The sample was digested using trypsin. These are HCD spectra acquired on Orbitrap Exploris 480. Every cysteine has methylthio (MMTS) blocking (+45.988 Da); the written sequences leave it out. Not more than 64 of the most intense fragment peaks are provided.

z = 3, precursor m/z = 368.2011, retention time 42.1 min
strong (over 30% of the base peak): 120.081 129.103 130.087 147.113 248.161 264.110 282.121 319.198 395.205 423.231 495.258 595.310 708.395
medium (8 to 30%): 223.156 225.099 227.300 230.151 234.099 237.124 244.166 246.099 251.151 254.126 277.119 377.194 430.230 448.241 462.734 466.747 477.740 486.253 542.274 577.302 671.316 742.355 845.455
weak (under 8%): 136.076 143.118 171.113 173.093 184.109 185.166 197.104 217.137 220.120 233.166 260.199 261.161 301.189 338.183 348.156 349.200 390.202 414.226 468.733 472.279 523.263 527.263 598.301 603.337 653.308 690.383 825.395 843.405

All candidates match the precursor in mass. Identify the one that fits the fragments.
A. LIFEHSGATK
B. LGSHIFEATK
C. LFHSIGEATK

Choice B, LGSHIFEATK. Looking at matched b and y ions, we get 4 for A, 12 for B and 6 for C.

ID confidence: very strong, 99%
Identified fragments: 120.08 F immonium | 129.10 y(1)-H2O | 130.09 y(1)-NH3 | 143.12 a(2) | 147.11 y(1) | 171.11 b(2) | 173.09 int AT | 197.10 int SH-CO | 223.16 int HI-CO | 225.10 int SH | 230.15 a(3) | 233.17 int IF-CO | 248.16 y(2) | 251.15 int HI | 261.16 int IF | 264.11 int GSH-H2O | 277.12 int FE | 282.12 int GSH | 301.19 y(3)-H2O | 319.20 y(3) | 338.18 int SHI | 348.16 int FEA | 377.19 b(4)-H2O | 390.20 int IFE | 395.21 b(4) | 414.23 y(7)-H2O++ | 423.23 y(7)++ | 430.23 y(4)-H2O | 448.24 y(4) | 466.75 y(8)++ | 486.25 y(9)-H2O++ | 495.26 y(9)++ | 527.26 int HIFE | 577.30 y(5)-H2O | 595.31 y(5) | 690.38 y(6)-H2O | 708.40 y(6) | 845.46 y(7)